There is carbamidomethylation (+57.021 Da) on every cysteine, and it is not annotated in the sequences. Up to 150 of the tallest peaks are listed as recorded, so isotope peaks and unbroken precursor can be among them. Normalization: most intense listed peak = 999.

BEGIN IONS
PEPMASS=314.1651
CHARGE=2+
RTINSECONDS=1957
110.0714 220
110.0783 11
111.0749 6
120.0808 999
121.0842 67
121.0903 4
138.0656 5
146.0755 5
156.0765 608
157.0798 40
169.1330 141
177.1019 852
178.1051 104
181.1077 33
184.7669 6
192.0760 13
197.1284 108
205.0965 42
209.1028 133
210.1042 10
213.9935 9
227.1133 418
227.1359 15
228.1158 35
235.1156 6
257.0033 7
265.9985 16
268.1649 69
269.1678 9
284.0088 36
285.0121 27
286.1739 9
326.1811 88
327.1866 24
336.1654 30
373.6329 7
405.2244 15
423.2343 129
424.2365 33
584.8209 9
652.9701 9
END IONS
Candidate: GFPVAH
Confidence: 95%
Mods: none
Chemical formula: C30H42N8O7
Precursor error: -3.2 ppm
Explained intensity: 94%
Bond coverage: 4 of 5
Protein match: Geranylgeranyl pyrophosphate synthase (GGPS1, O95749)
Residues: 75-80
Ions assigned: 156.0765 y1, 227.1133 y2, 326.1811 y3, 423.2343 y4, 205.0965 b2, 138.0656 y1-H2O, 209.1028 y2-H2O, 405.2244 y4-H2O, 177.1019 a2, 169.1330 PV-CO internal, 197.1284 PV internal, 268.1649 PVA internal, 110.0714 imm. H, 120.0808 imm. F, 111.0749 imm. H iso1, 121.0842 imm. F iso1, 157.0798 y1 iso1, 178.1051 a2 iso1, 210.1042 y2-H2O iso1, 228.1158 y2 iso1, 269.1678 PVA internal iso1, 327.1866 y3 iso1, 424.2365 y4 iso1

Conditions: The sample originates from Homo sapiens. Fragmentation type: HCD.